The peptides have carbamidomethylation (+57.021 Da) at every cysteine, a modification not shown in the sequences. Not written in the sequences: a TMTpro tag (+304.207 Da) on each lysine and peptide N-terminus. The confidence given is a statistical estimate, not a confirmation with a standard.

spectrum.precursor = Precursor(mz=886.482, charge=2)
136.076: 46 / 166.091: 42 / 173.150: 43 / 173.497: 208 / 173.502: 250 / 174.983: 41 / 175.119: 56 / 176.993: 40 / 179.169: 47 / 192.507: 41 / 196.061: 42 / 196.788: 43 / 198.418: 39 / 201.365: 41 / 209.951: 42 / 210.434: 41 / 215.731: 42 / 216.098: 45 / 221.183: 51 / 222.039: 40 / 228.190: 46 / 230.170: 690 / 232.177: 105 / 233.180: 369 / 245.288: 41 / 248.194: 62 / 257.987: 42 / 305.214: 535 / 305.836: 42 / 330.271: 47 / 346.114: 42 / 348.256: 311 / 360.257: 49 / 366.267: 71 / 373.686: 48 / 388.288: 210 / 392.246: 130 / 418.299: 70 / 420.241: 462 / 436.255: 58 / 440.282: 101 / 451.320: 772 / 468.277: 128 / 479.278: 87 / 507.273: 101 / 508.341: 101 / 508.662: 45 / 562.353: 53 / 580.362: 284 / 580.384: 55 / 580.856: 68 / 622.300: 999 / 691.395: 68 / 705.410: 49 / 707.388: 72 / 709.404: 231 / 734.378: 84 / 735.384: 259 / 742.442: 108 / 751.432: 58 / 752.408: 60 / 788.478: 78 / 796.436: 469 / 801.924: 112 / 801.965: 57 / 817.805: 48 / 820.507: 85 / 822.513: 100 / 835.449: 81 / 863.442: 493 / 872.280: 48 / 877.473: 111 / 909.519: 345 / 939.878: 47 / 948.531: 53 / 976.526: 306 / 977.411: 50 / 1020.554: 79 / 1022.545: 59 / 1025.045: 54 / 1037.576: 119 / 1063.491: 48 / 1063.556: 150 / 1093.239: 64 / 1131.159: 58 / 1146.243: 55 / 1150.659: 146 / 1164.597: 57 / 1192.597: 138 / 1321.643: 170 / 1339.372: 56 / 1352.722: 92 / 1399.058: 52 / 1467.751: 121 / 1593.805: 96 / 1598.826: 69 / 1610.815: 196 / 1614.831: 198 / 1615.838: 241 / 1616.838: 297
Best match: DSDLQLSEEK
Est. probability: 99%
Modified residues: only the fixed ones
Calculated monoisotopic mass: 1770.9497 Da
Bonds covered: 9 of 9
From protein: Protein phosphatase 4, regulatory subunit 2 (Ppp4r2, D4A8H5)
Location: 201-210
Taxon: Rattus norvegicus
Precursor neutral mass: 1770.949 Da
Order not shown by the fragments: none
Fragment assignments: [(451.320, "y1 +K"), (580.362, "y2 +E"), (709.404, "y3 +E"), (796.436, "y4 +S"), (909.519, "y5 +L"), (1037.576, "y6 +Q"), (1150.659, "y7 +L"), (1352.722, "y9 +SD"), (420.241, "b1 +D"), (507.273, "b2 +S"), (622.300, "b3 +D"), (735.384, "b4 +L"), (863.442, "b5 +Q"), (976.526, "b6 +L"), (1063.556, "b7 +S"), (1192.597, "b8 +E"), (1321.643, "b9 +E"), (562.353, "y2-H2O"), (691.395, "y3-H2O"), (1020.554, "y6-NH3"), (392.246, "a1"), (479.278, "a2"), (707.388, "a4"), (835.449, "a5"), (948.531, "a6"), (877.473, "p-H2O++"), (305.214, "cleaved tag")]

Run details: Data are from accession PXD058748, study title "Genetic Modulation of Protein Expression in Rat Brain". Source organism: Rattus norvegicus. Recorded for this sample: material: whole brain. Cleaved with trypsin. Which instrument and fragmentation? Orbitrap Fusion and HCD.